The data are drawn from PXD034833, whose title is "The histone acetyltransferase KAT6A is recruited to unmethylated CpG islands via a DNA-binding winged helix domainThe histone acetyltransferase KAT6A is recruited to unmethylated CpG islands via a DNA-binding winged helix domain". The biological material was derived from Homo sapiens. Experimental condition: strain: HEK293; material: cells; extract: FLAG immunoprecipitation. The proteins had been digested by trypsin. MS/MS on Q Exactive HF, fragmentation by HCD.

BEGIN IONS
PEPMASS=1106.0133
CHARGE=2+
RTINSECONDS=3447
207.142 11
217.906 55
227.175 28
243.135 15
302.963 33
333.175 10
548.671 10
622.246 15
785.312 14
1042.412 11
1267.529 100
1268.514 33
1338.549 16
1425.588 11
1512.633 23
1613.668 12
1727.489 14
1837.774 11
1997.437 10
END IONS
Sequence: LLLEETSSAPQEQYGECGEK
Match probability: 99%
Other candidates: -
Modified residues: none
Theoretical neutral mass: 2210.0049 Da
Protein: Histone acetyltransferase KAT6A (KAT6A, Q92794)
What each peak is: 227.18 b2+ | 243.14 LE internal | 333.18 y3+ | 622.25 y6+ | 785.31 y7+ | 1042.41 y9+ | 1267.53 y11+ | 1338.55 y12+ | 1425.59 y13+ | 1512.63 y14+ | 1613.67 y15+